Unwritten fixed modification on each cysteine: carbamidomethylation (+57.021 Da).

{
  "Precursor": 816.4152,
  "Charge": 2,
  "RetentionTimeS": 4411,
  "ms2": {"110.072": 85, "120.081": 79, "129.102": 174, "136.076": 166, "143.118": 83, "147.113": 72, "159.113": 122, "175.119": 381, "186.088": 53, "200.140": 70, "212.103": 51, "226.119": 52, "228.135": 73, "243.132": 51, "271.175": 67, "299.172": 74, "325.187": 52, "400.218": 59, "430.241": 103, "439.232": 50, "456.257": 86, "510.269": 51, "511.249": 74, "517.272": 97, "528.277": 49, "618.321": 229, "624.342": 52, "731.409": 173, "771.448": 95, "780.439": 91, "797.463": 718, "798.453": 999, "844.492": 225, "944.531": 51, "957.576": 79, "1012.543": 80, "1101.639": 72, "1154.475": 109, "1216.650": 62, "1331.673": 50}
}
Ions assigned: y1 175.12, y4 430.24, y5 517.27, y6 618.32, y7 731.41, y8 844.49, y9 957.58, y11 1101.64, y12 1216.65, y13 1331.67, a2 159.11
Best candidate: SVNDDGSILITSPTGR
How sure: 99%
Elemental formula: C67H114N20O27 | Monoisotopic mass: 1630.8162 Da | Precursor error: -0.2 ppm | Explained intensity: 30% | Bonds covered: 10 of 15 | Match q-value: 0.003 | Observed mass: 1630.816 Da | Termini: one end was not made by the enzyme

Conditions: Origin (species): Tenebrio molitor. The study profiles the proteomes of adult yellow mealworm gonads to follow reproductive ageing. Ovaries and testes were taken from one eclosion cohort at 1, 20 and 50 days after eclosion: newly emerged adults, peak oviposition and post-peak. Sample details: material: ovary; time: 1 days post-eclosion. Proteolysis was carried out with trypsin. Instrument and fragmentation method: Q Exactive HF, HCD.